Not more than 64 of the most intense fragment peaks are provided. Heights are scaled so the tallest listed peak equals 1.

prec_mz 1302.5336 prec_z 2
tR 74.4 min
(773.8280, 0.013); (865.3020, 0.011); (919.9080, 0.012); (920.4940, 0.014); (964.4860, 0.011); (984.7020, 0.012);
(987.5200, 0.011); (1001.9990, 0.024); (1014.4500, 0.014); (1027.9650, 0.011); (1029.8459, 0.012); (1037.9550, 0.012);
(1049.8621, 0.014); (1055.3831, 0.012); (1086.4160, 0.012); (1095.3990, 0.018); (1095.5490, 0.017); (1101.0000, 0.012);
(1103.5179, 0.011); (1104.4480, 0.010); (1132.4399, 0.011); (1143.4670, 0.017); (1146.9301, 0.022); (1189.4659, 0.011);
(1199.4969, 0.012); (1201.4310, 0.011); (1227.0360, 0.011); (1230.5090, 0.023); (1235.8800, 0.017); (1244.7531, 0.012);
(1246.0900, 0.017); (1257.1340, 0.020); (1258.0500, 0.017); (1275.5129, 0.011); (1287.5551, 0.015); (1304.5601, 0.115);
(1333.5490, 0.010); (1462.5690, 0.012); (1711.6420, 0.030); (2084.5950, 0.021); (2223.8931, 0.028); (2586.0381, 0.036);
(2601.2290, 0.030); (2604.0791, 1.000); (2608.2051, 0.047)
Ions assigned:
1143.47: y11
1230.51: y12 +S
1287.56: b11
2604.08: parent
Suggested sequence: LDWPEDSEDSLSSGGSDSDESVYK
Probability correct: 60%
Other possibilities: none close

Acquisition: The sample was obtained from Homo sapiens. Protease: trypsin. Spectra were acquired on timsTOF Pro 2.